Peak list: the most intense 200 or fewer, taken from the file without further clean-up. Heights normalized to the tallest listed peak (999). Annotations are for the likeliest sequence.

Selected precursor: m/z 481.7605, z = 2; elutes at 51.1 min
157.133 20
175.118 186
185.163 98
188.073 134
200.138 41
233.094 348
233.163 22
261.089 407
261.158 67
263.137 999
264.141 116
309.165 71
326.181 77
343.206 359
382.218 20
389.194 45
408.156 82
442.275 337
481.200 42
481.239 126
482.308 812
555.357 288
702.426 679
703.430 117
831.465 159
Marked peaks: 175.12: y_1 +R, 343.21: y_3 +PA, 442.28: y_4 +V, 555.36: y_5 +L, 702.43: y_6 +F, 831.47: y_7 +E, 261.09: b_2 +ME, 408.16: b_3 +F, 326.18: y_3-NH3, 233.09: a_2, 233.16: internal FL-CO, 261.16: internal FL, 703.43: y_6 iso1
Top hit: MEFLVPAR
Posterior probability: 0.99
Other contenders: nothing close
PTMs: none | Matched intensity: 55% | Residues the ladder does not order: P6-A7

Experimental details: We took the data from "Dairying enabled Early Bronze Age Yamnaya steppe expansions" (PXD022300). Proteolysis: trypsin. Spectra from Q Exactive HF.